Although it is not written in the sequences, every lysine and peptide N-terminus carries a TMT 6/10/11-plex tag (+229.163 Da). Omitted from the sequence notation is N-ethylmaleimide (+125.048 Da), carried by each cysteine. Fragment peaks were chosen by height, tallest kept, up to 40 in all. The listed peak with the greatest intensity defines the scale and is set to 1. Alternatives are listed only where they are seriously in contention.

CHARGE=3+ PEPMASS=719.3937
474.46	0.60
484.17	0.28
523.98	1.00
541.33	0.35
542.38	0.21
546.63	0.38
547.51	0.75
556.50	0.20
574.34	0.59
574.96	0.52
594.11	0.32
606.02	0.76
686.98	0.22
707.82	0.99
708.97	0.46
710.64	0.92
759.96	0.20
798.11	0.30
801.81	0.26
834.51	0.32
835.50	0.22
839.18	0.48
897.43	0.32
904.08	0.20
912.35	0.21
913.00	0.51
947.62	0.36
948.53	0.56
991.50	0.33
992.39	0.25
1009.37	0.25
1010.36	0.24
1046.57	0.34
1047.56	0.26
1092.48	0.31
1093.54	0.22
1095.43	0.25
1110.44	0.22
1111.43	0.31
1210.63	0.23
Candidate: TSVLFGLVTGTENQFASR [highly likely, 90%]
Modified residues: only the fixed ones | Elemental formula: C93[13C]4H155N24[15N]O30 | Theoretical neutral mass: 2155.1476 Da | Precursor error: +5.4 ppm | Explained intensity: 25% | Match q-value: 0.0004 | Observed mass: 2155.159 Da | Stretches of unproven order: T1-G6, G10-Q14, A16-S17
Labelled peaks: b9^2 574.34; b14^2 839.18; b7 947.62; b8 1046.57; b17^2 991.50; b6 834.51; b10-H2O^2 594.11; b8 13C 1047.56; y9 1009.37; y10 1110.44; b6 13C 835.50; b15^2 912.35

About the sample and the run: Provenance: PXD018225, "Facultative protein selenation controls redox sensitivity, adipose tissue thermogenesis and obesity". Organism(s): Mus musculus. Proteolysis: trypsin. Acquired on LTQ Orbitrap Velos with CID. Expect fragment mass errors of up to 0.5 m/z.